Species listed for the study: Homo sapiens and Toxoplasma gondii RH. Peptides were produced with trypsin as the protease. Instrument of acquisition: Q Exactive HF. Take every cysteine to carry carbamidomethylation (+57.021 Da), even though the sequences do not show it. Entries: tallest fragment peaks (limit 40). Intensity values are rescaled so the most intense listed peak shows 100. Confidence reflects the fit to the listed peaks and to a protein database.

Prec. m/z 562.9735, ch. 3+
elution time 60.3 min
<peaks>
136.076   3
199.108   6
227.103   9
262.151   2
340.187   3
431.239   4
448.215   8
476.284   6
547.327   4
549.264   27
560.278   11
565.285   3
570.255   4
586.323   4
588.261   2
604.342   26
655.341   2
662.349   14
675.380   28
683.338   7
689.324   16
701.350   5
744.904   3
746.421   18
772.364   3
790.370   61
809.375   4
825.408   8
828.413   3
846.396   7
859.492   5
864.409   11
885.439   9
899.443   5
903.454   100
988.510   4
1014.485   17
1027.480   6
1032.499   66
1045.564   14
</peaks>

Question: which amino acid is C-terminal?
That is arginine (R).

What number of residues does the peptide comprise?
It contains 17 residues.

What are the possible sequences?
TPDLSKGELAAGATVTR
Estimated confidence: secure
Other contenders: nothing close

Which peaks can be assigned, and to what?
476.284 (y4), 547.327 (y5), 604.342 (y6), 675.380 (y7), 746.421 (y8), 859.492 (y9), 1045.564 (y11), 744.904 (y15²⁺), 199.108 (b2), 828.413 (b8)

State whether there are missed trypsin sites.
Missed after K6; count 1.

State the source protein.
Putative ubiquinol cytochrome c oxidoreductase (BN1205_011400, V4ZBR1, Toxoplasma gondii), residues 248 to 264.